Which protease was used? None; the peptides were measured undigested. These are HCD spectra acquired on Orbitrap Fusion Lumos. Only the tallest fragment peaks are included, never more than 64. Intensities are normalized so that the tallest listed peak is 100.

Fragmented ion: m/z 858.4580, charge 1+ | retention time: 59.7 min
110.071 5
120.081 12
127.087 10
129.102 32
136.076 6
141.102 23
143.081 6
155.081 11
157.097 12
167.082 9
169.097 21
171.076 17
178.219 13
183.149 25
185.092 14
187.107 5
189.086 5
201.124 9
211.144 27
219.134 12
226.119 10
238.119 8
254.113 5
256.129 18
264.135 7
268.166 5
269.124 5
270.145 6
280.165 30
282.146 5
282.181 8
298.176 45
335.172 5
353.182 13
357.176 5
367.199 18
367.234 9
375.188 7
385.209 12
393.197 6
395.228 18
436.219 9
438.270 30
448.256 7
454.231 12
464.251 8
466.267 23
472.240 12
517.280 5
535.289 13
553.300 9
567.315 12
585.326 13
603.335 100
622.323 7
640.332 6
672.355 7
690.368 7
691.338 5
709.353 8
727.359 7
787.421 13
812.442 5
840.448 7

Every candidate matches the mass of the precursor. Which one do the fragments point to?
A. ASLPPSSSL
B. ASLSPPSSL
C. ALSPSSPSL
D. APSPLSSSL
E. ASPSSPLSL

Answer: D
Number of matched b and y ions: 7 for A, 5 for B, 4 for C, 12 for D and 6 for E.

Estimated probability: 99%
Fragment ions:
ion	m/z
y6	603.34
SPL internal	298.18
a5	438.27
SPL-H2O internal	280.17
a2	141.10
b5	466.27
b2	169.10
b3	256.13
PSPL internal	395.23
b6-H2O	535.29
y6-H2O	585.33
b4	353.18
y8	787.42
PLSSS internal	472.24
y2	219.13
SPLS internal	385.21
b6	553.30
y2-H2O	201.12
b8-H2O	709.35
b7-H2O	622.32
precursor-H2O	840.45
PSP-H2O internal	264.14
y4-H2O	375.19
y7-H2O	672.36
y7	690.37
b8	727.36
b5-H2O	448.26
y4	393.20
b7	640.33
b4-H2O	335.17
PSP internal	282.15